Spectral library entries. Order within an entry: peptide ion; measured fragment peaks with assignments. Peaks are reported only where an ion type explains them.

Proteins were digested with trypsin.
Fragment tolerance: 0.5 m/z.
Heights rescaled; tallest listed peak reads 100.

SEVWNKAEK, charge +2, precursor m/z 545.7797
189.1 (13) (a2+)
217.0 (32) (b2+)
258.1 (10) (y2-H2O+)
288.2 (4) (a3+)
316.2 (11) (b3+)
347.2 (9) (y3+)
388.2 (10) (y6++)
437.7 (86) (y7++)
474.3 (5) (a4+)
475.3 (12) (y4+)
484.3 (4) (b4-H2O+)
493.4 (11) (y8-H2O++)
502.4 (17) (y8++ or b4+)
571.4 (6) (y5-H2O+)
589.3 (45) (y5+)
757.4 (9) (y6-H2O+)
775.4 (100) (y6+)
797.4 (4) (b7-H2O+)
815.5 (6) (b7+)
857.5 (5) (y7-NH3+)
874.5 (47) (y7+)
944.5 (25) (b8+)
Probability: 99%

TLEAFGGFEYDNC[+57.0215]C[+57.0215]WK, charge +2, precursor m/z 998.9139
415.2 (8) (b4+)
493.2 (11) (y3+)
544.3 (10) (b5-H2O+)
591.4 (5) (a6+)
601.3 (9) (b6-H2O+)
653.4 (16) (y4+)
658.3 (12) (b7-H2O+)
676.5 (7) (b7+)
718.5 (7) (y11++)
767.3 (39) (y5+)
768.4 (12) (y5+ isotope)
792.0 (22) (y12++)
805.5 (19) (b8-H2O+)
818.6 (7) (y13-H2O++)
823.4 (11) (b8+)
827.6 (19) (y13++)
865.4 (5) (y6-NH3+)
882.4 (71) (y6+)
883.4 (29) (y6+ isotope)
891.9 (17) (y14++)
934.6 (17) (b9-H2O+)
935.4 (6) (b9-H2O+ isotope)
952.5 (13) (b9+)
1045.5 (97) (y7+)
1046.5 (33) (y7+ isotope)
1097.6 (13) (b10-H2O+)
1115.6 (12) (b10+)
1116.6 (6) (b10+ isotope)
1156.5 (9) (y8-H2O+)
1157.6 (10) (y8-NH3+)
1174.6 (83) (y8+)
1175.5 (36) (y8+ isotope)
1230.7 (11) (b11+)
1231.8 (5) (b11+ isotope)
1321.6 (36) (y9+)
1322.6 (17) (y9+ isotope)
1344.8 (7) (b12+)
1378.6 (49) (y10+)
1379.7 (25) (y10+ isotope)
1418.8 (6) (y11-NH3+)
1435.7 (100) (y11+)
1436.7 (54) (y11+ isotope)
1582.8 (34) (y12+)
1583.7 (23) (y12+ isotope)
1653.8 (12) (y13+)
1654.9 (10) (y13+ isotope)
1664.9 (6) (b14+)
1850.9 (7) (b15+)
Probability: 99%

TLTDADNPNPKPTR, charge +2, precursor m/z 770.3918
373.2 (37) (y3+)
403.2 (8) (a4+)
413.2 (3) (b4-H2O+)
462.3 (14) (y8++)
501.4 (4) (y4+)
502.3 (4) (b5+)
519.8 (3) (y9++)
555.3 (34) (y10++)
581.3 (6) (y5-NH3+)
598.4 (54) (y5+)
612.7 (11) (y11++)
617.2 (9) (b6+)
654.5 (10) (y12-H2O++)
663.4 (46) (y12++)
695.5 (6) (y6-NH3+)
712.5 (13) (y6+)
792.5 (8) (y7-NH3+)
809.5 (100) (y7+)
828.4 (3) (b8+)
906.5 (11) (y8-NH3+)
907.5 (3) (y8-NH3+ isotope)
923.6 (70) (y8+)
942.4 (7) (b9+)
1038.6 (24) (y9+)
1092.6 (5) (y10-NH3+)
1109.7 (14) (y10+)
1167.7 (5) (b11+)
1224.7 (12) (y11+)
1308.7 (5) (y12-NH3+)
1325.7 (19) (y12+)
Probability: 99%